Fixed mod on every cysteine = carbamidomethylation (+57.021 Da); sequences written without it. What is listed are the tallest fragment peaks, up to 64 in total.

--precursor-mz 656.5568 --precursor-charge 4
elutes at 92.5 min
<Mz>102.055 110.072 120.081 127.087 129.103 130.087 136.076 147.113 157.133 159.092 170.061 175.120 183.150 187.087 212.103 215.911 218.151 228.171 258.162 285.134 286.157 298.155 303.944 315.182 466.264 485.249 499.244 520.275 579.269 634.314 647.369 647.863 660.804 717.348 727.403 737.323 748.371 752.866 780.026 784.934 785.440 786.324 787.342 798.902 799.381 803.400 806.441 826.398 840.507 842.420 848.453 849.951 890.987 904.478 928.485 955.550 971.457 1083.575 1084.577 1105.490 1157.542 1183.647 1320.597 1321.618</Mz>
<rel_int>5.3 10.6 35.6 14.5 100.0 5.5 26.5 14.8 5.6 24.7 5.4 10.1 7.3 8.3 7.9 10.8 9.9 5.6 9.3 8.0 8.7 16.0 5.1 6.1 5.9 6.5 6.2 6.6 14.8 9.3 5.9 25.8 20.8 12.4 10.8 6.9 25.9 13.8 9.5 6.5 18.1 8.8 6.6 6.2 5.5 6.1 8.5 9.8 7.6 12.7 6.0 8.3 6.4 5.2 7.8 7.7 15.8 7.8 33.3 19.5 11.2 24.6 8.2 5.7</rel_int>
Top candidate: VWKPGDECFALYWEDNKFYR (confidence 99%)
Precursor error: -0.8 ppm; Share of listed intensity explained: 36%; Cleavages seen: 12 of 19; Protein match: Tudor domain-containing protein 3 (Tdrd3, Q91W18); Residues: 647-666; Order taken from the database: V1-W2, P4-C8, N16-K17, F18-Y19
Ions assigned: y1 = 175.120 | y3 = 485.249 | y5 = 727.403 | y6 = 842.420 | y7 = 971.457 | y8 = 1157.542 | y8++ = 579.269 | y9 = 1320.597 | y9++ = 660.804 | y10++ = 717.348 | y11++ = 752.866 | y12++ = 826.398 | y17++ = 1105.490 | y17+++ = 737.323 | y18+++ = 780.026 | b2 = 286.157 | a2 = 258.162 | immonium E = 102.055 | immonium F = 120.081 | immonium Y = 136.076 | immonium W = 159.092

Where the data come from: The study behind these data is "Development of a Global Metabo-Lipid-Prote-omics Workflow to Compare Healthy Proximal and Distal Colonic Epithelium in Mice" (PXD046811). The biological source of the sample is Mus musculus. Sample details: genotype: wild type; health: healthy. enzyme=trypsin. Mass spectrometer Q Exactive HF-X, fragmentation HCD.